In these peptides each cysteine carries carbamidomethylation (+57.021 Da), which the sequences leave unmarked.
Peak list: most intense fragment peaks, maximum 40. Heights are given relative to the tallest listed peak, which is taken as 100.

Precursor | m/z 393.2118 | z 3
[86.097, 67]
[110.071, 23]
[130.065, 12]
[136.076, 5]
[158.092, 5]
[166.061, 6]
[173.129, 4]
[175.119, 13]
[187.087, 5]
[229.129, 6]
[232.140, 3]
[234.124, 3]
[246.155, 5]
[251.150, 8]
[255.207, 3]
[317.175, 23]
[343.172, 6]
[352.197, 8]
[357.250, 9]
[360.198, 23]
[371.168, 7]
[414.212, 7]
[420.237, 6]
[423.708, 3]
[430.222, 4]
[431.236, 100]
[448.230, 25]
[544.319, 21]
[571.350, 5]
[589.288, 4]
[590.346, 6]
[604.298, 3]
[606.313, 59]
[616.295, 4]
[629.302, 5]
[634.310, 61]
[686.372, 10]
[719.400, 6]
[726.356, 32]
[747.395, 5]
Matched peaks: 175.119 (y1 +R), 246.155 (y2 +A), 360.198 (y3 +N), 431.236 (y4 +A), 544.319 (y5 +I), 448.230 (b4), 634.310 (b5 +W), 747.395 (b6 +I), 158.092 (y1-NH3), 229.129 (y2-NH3), 343.172 (y3-NH3), 414.212 (y4-NH3), 430.222 (b4-H2O), 616.295 (b5-H2O), 420.237 (a4), 606.313 (a5), 719.400 (a6), 86.097 (Imm-L/I)
Peptide candidates:
1. RFGSWIANAR	99%
Mods: none; Theoretical neutral mass: 1176.6152 Da; Matched intensity: 69%; Bonds covered: 6 of 9; Source protein: Isoleucine--tRNA ligase, cytoplasmic (SMACR_07812, A0A8S8ZH26); Location: 440-449; Taxon: Sordaria macrospora; Measured neutral mass: 1176.614 Da; Order not shown by the fragments: R1-S4

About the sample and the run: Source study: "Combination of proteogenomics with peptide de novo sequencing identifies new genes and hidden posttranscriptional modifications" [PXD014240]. The sample under study is from Sordaria macrospora. Conditions of this sample: strain: R19027 (wild type); genotype: wild type; genome: PRJNA391581; material: mycelium; time: 7 days; medium: BMM liquid medium; method: trypsin digestion, pH 8. Proteolytic enzyme: trypsin.